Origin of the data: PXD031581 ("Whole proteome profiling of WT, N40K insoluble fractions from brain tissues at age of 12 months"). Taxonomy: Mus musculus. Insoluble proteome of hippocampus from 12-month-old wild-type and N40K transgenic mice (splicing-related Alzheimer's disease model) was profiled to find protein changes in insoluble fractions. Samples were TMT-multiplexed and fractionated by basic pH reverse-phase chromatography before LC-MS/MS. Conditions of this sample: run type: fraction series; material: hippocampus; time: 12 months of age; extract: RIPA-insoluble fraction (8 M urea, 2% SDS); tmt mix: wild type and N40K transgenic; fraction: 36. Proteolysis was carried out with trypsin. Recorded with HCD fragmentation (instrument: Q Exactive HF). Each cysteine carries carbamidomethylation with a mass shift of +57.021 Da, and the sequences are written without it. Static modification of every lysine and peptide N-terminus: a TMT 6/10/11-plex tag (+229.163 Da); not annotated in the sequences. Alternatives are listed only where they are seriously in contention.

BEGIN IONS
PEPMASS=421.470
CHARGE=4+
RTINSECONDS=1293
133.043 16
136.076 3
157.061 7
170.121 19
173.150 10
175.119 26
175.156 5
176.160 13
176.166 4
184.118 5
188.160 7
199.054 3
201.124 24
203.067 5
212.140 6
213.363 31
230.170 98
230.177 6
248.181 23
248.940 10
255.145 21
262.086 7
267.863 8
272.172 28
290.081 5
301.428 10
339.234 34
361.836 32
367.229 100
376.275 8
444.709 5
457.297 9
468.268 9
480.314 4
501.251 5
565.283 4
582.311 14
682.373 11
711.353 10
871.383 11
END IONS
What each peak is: y1 at 175.119, y2 at 272.172, y7++ at 444.709, y8++ at 501.251, b1 at 367.229, b1++ at 184.118, b2 at 480.314, b4 at 682.373, y2-NH3 at 255.145, y4-NH3 at 468.268, y5-NH3 at 582.311, y6-NH3 at 711.353, y7-NH3 at 871.383, a1 at 339.234, int. IS at 201.124, int. SD at 203.067, int. CE-CO at 262.086, int. CE at 290.081, Imm-C(cam) at 133.043, tag ion at 230.170
Candidates, best first:
* HISDICENGRPR: 0.99
Modified residues: only the fixed ones
Molecular formula: C66[13C]4H116N23[15N]O22S
Monoisotopic mass: 1681.8521 Da
Cleavages seen: 6 of 11
Source protein: Disintegrin and metalloproteinase domain-containing protein 22 (Adam22, Q9R1V6)
Organism: Mus musculus